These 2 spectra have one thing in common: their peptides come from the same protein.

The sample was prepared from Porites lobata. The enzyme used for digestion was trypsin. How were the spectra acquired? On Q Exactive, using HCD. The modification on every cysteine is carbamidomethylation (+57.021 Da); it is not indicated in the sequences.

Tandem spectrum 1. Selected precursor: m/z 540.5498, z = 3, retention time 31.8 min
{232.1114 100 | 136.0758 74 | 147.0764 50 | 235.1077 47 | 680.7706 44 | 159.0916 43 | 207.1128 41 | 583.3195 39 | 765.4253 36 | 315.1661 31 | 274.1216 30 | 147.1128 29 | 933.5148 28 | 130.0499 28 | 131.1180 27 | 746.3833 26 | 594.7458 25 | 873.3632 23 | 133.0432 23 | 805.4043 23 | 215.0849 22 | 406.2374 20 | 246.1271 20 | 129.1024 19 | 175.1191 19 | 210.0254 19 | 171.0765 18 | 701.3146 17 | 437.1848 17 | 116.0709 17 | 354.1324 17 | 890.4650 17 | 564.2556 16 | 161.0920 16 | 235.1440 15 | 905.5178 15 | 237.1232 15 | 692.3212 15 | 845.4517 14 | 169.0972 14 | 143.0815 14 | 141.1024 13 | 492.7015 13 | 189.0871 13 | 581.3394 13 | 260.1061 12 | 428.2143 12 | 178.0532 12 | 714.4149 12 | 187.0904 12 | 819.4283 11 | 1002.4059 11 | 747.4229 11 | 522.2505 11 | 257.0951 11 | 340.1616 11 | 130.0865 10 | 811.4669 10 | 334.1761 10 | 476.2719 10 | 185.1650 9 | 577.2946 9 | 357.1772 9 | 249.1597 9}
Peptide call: CVGDWEGDHCQTR, 99%
Peak annotations: 133.0432 = a1, 159.0916 = imm(W), 175.1191 = y1, 232.1114 = a2, 260.1061 = b2, 274.1216 = y4-NH3^2, 437.1848 = y7^2, 492.7015 = y8-H2O^2, 564.2556 = y4, 594.7458 = y9^2, 680.7706 = y11^2, 701.3146 = y5, 873.3632 = y7, 1002.4059 = y8

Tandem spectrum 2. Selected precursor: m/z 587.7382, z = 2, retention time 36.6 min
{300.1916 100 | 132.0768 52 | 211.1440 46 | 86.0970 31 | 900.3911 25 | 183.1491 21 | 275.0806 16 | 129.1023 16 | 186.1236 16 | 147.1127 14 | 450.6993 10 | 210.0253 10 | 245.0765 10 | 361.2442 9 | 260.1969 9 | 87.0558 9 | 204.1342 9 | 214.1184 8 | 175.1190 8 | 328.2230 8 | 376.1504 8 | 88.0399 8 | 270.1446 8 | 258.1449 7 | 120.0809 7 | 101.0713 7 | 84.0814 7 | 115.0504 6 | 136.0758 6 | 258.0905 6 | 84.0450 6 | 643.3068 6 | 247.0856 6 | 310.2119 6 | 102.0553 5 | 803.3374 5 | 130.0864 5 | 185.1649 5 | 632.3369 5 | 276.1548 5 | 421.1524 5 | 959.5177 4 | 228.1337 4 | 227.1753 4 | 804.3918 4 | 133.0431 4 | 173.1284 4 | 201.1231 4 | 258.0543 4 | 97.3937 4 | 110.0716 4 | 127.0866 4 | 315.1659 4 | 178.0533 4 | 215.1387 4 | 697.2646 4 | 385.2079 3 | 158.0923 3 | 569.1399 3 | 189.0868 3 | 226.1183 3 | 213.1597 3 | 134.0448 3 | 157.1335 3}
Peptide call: NCPCYFEGK, 99%
Peak annotations: 84.0450 = imm(E-H2O), 84.0814 = imm(K-NH3), 87.0558 = a1, 102.0553 = imm(E), 120.0809 = imm(F), 129.1023 = y1-H2O, 130.0864 = y1-NH3, 133.0431 = imm(C(cam)), 136.0758 = imm(Y), 147.1127 = y1, 186.1236 = y2-H2O, 204.1342 = y2, 247.0856 = a2, 258.0543 = b2-NH3, 275.0806 = b2, 315.1659 = y3-H2O, 450.6993 = y7^2, 643.3068 = y5, 803.3374 = y6, 900.3911 = y7

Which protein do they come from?
Uncharacterized protein (PLOB_00033633, A0ABN8P0M1).